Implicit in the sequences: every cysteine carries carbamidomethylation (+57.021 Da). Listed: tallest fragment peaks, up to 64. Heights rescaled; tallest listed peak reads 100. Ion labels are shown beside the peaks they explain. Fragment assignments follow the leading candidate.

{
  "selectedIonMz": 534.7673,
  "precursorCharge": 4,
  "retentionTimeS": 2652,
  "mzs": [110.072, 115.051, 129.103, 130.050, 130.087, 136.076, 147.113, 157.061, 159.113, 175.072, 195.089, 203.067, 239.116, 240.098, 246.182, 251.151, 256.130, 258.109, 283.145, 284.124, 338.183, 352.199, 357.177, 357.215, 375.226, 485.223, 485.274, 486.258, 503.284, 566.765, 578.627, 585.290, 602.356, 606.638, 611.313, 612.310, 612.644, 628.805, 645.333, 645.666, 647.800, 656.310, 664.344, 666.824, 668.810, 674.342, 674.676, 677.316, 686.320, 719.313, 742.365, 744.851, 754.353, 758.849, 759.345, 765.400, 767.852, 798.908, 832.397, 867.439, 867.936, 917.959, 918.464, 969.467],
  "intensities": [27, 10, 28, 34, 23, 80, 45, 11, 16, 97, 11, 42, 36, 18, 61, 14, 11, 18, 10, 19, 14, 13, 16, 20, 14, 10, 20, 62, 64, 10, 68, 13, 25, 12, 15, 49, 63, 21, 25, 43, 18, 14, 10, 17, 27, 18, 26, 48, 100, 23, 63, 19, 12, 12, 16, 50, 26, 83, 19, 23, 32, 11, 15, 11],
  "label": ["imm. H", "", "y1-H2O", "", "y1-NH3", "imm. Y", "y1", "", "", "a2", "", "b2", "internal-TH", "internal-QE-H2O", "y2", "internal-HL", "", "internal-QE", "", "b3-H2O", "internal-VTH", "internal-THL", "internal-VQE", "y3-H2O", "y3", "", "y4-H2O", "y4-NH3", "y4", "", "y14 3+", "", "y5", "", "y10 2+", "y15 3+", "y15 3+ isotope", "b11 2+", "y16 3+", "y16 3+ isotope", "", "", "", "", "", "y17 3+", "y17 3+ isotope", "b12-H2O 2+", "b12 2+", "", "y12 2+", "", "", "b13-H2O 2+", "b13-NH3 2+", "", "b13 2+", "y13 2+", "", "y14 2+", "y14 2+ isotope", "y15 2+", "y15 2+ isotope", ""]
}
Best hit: DSVTHLFDRNADYVQEVK
Certainty: 0.99
Modified residues: none; Matched intensity: 80%; Source protein: Synaptic vesicle membrane protein VAT-1 homolog-like (VAT1L, Q9HCJ6); Residues: 223-240; Taxon: Homo sapiens; Measured neutral mass: 2135.040 Da; Order not fixed by the main ion series: F7-D8, R9-A11

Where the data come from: The biological source of the sample is Homo sapiens. The peptides result from digestion with trypsin. MS/MS fragmentation: HCD.